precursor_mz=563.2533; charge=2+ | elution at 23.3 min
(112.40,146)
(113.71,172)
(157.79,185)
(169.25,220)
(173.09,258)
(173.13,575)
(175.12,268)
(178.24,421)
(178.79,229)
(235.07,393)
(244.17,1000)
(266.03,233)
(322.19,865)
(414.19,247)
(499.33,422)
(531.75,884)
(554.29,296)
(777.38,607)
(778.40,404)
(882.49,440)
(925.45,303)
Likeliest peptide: M[Oxidation]SNPDKDFR, probability 99%
Modified residues: oxidation on M1
Chemical formula: C46H72N14O17S
Order taken from the database: M1-S2, P4-D7
Fragment annotation: 322.19: y2, 777.38: y6, 235.07: b2, 175.12: y1

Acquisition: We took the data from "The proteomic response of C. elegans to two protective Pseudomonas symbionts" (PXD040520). Sample species: Caenorhabditis elegans. Sample details: material: whole body; genotype: wild type; treatment: Escherichia coli OP50 (control); time: 12 h post L4 (young adult); medium: peptone-free medium plates. Enzyme: trypsin. Peptides were fragmented with HCD and the spectra were recorded on Orbitrap Fusion Lumos.